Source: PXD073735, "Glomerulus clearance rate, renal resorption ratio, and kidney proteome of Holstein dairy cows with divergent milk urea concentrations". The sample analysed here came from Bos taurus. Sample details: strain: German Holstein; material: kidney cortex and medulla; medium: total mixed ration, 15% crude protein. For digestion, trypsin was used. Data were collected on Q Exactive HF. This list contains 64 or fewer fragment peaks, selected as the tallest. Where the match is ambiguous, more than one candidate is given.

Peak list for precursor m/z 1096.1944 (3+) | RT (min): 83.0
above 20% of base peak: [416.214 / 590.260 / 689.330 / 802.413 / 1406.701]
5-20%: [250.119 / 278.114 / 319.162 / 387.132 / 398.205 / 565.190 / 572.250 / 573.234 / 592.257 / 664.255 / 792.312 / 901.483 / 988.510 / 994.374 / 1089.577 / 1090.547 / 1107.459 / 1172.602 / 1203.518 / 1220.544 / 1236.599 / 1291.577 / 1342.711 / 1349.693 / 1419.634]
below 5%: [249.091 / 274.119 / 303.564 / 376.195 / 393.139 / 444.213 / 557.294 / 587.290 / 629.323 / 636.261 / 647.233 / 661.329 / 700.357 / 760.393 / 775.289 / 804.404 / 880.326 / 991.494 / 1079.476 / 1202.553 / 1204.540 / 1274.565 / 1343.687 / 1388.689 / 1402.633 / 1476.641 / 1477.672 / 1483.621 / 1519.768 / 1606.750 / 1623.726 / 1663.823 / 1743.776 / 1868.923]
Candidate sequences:
1. NYDGDVQSDILAQGFGSLGLM[Oxidation]TSVLVC[Propionamide]PDGK, 99%
Theoretical neutral mass: 3285.5533 Da
Precursor mass error: +2.4 ppm
Cleavages seen: 24 of 30
Precursor neutral mass: 3285.561 Da
Stretches of unproven order: N1-Y2, G4-D5, S8-D9, G16-S17, D29-K31
Ion assignments: int. M[Oxidation]T = 249.091; a2 = 250.119; b2 = 278.114; y3 = 319.162; int. C[Propionamide]PD = 387.132; b3 = 393.139; y4-H2O = 398.205; y4 = 416.214; b5 = 565.190; y5-H2O = 572.250; y5-NH3 = 573.234; y5 = 590.260; a6 = 636.261; b6-NH3 = 647.233; b6 = 664.255; y6 = 689.330; y14 2+ = 760.393; b7-NH3 = 775.289; b7 = 792.312; y7 = 802.413; y8 = 901.483; y9 = 988.510; b9 = 994.374; y10 = 1089.577; y21 2+ = 1090.547; b10 = 1107.459; y11-CH4SO = 1172.602; b11-NH3 = 1203.518; b11 = 1220.544; y11 = 1236.599; b12-NH3 = 1274.565; b12 = 1291.577; y13-CH4SO = 1342.711; y12 = 1349.693; y13-H2O = 1388.689; b13-NH3 = 1402.633; y13 = 1406.701; b13 = 1419.634; b14 = 1476.641; y14 = 1519.768; b15 = 1623.726; y16 = 1663.823